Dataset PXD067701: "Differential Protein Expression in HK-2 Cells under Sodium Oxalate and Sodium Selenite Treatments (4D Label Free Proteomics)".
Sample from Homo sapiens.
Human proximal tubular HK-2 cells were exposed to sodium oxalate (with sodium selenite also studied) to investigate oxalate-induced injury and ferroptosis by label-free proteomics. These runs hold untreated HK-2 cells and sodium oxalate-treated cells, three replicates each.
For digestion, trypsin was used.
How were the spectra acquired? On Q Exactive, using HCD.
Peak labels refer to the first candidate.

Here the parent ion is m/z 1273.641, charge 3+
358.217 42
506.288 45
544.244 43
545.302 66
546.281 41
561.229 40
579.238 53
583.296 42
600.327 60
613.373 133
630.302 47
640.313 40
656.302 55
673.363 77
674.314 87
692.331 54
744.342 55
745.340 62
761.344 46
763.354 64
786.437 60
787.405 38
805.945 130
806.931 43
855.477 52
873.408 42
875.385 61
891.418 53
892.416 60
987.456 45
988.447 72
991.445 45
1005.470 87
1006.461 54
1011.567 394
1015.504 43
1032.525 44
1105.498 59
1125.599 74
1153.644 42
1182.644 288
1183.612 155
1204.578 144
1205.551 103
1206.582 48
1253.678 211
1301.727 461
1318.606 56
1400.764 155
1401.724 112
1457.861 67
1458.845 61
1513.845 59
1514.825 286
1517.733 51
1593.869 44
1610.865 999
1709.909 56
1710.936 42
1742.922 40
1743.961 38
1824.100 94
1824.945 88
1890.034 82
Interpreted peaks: 545.302 y4; 673.363 y5 +Q; 786.437 y6 +L; 1011.567 y8 +PQ; 506.288 y8 2+; 1125.599 y9 +N; 1182.644 y10 +G; 1253.678 y11 +A; 1400.764 y12 +F; 1513.845 y13 +L; 1610.865 y14 +P; 805.945 y14 2+; 1709.909 y15 +V; 855.477 y15 2+; 579.238 b5; 763.354 b7 +LA; 891.418 b8 +Q; 1005.470 b9 +N; 583.296 y10-NH3 2+; 1593.869 y14-NH3; 1183.612 y21-H2O 2+; 561.229 b5-H2O; 674.314 b6-H2O; 745.340 b7-H2O; 873.408 b8-H2O; 987.456 b9-H2O; 988.447 b9-NH3; 358.217 int(PLF); 892.416 b8 isotope
Best candidate: SMMQTLAQNPDFAAQMMVNVPLFAGNPQLQEQLR (good, 90%)
Chemical formula: C165H264N46O50S4; Intensity explained: 57%; Cleavages seen: 15 of 33; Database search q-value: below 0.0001; Protein match: Ubiquilin-4 (UBQLN4, Q9NRR5); Taxon: Homo sapiens; Observed mass: 3817.901 Da